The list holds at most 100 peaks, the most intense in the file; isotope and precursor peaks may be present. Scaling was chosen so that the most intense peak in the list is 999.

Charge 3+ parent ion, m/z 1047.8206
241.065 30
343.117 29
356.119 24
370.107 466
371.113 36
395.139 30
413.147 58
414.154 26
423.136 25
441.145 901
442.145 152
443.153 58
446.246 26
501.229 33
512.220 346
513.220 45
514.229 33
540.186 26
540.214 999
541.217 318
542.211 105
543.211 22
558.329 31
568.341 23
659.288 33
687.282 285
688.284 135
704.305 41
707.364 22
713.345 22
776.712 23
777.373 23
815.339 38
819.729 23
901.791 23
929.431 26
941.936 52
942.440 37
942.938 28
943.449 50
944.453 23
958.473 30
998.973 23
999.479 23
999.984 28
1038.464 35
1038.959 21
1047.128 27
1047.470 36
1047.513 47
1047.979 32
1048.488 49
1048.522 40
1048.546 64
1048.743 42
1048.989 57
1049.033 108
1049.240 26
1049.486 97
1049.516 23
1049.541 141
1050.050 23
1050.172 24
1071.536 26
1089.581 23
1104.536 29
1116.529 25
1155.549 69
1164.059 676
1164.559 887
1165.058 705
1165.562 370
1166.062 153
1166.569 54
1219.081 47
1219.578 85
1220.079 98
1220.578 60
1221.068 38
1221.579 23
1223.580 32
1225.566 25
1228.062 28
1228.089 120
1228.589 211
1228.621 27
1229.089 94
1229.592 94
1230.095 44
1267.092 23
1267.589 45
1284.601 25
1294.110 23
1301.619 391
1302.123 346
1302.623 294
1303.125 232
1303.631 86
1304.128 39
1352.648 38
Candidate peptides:
* C[+39.9949]PEAVFQPSFLGMETAGIHETTYNSIMK 0.40
Observed mass: 3140.440 Da
Fragment annotation:
241.065	b2
370.107	b3
371.113	b3+i
413.147	a4
414.154	a4+i
423.136	b4-H2O
441.145	b4
442.145	b4+i
443.153	b4+2i
512.220	a5
513.220	a5+i
540.214	b5
541.217	b5+i
659.288	a6
687.282	b6
688.284	b6+i
815.339	b7
941.936	y17²⁺
942.440	y17²⁺+i
942.938	y17²⁺+2i
1155.549	y21-NH3²⁺
1164.059	y21²⁺
1164.559	y21²⁺+i
1165.058	y21²⁺+2i
1165.562	y21²⁺+3i
1219.081	y22-H2O²⁺
1219.578	y22-NH3²⁺
1220.079	y22-NH3²⁺+i
1220.578	y22-NH3²⁺+2i
1223.580	y10
1228.089	y22²⁺
1228.589	y22²⁺+i
1229.089	y22²⁺+2i
1229.592	y22²⁺+3i
1301.619	y23²⁺
1302.123	y23²⁺+i
1302.623	y23²⁺+2i
1303.125	y23²⁺+3i

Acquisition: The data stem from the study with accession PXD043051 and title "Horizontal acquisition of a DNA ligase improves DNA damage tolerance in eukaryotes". Taxon: Adineta vaga. Conditions of this sample: material: whole animal soluble protein extract. Proteolysis: trypsin. Tandem mass spectra were obtained on timsTOF Pro.